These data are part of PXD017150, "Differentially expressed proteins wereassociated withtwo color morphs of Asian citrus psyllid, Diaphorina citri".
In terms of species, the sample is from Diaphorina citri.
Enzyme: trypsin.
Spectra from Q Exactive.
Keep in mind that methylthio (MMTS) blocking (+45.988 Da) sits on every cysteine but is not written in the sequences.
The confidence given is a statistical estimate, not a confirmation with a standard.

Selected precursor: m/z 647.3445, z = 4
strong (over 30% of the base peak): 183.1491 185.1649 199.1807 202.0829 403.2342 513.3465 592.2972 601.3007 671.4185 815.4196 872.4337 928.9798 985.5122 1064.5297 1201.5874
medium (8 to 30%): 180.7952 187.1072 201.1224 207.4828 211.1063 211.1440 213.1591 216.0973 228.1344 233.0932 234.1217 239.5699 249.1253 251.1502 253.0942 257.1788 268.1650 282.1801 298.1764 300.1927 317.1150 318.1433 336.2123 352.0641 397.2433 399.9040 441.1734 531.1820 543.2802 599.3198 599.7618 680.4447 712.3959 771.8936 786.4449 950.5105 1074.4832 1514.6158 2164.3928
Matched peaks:
| m/z | ion |
|---|---|
| 513.3465 | y4+ |
| 257.1788 | y4++ |
| 671.4185 | y6+ |
| 336.2123 | y6++ |
| 786.4449 | y7+ |
| 1064.5297 | y9+ |
| 1201.5874 | y10+ |
| 601.3007 | y10++ |
| 771.8936 | y13++ |
| 815.4196 | y14++ |
| 872.4337 | y15++ |
| 928.9798 | y16++ |
| 985.5122 | y17++ |
| 318.1433 | b3+ |
| 592.2972 | y10-H2O++ |
| 599.3198 | b6-H2O+ |
| 712.3959 | b7-H2O+ |
| 183.1491 | int(PL-CO) |
| 185.1649 | int(VL-CO) |
| 187.1072 | int(SV) |
| 201.1224 | int(LS) |
| 202.0829 | int(NS) |
| 211.1440 | int(PL) |
| 213.1591 | int(VL) |
| 228.1344 | int(LN) |
| 251.1502 | int(IH) |
| 253.0942 | int(HD) |
| 268.1650 | int(GPL) |
| 282.1801 | int(LSV-H2O) |
| 298.1764 | int(PLS) |
| 300.1927 | int(LSV) |
| 397.2433 | int(PLSV) |
| 531.1820 | int(HDYN[+0.9840]) |
Interpretation: YGPLSVLLNSDLIHDYN[+0.9840]GTPIRK (99%)
Molecular formula: C117H184N30O36; Calculated monoisotopic mass: 2585.3490 Da; Precursor mass error: -0.0 ppm; Share of listed intensity explained: 71%; Cleavages seen: 11 of 22; Precursor neutral mass: 2585.349 Da